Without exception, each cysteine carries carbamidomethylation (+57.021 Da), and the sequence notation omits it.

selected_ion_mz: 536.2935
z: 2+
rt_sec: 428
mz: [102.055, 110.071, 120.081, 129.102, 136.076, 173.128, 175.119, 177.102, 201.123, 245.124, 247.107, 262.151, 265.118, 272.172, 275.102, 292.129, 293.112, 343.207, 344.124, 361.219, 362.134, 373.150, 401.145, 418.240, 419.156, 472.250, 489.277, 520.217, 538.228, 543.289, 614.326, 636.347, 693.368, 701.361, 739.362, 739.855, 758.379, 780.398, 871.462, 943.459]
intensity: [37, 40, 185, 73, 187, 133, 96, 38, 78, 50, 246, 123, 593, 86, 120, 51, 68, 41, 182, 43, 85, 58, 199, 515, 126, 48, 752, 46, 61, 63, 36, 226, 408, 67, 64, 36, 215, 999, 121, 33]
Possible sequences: {"SLLGSAAEPAR": 0.90}
PTMs: none
Calculated monoisotopic mass: 1070.5720 Da
Mass error: +0.4 ppm
Cleavages seen: 8 of 10
Neutral mass: 1070.572 Da
Order not shown by the fragments: S1-L2, P9-A10
Fragment annotation:
* 175.119 = y(1)
* 343.207 = y(3)
* 472.250 = y(4)
* 543.289 = y(5)
* 614.326 = y(6)
* 701.361 = y(7)
* 758.379 = y(8)
* 871.462 = y(9)
* 201.123 = b(2)
* 173.128 = a(2)
* 102.055 = imm(E)

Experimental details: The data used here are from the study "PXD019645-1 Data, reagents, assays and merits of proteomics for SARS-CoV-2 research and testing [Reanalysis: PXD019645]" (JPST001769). Proteolysis was carried out with trypsin. For these measurements the instrument was Orbitrap Fusion Lumos.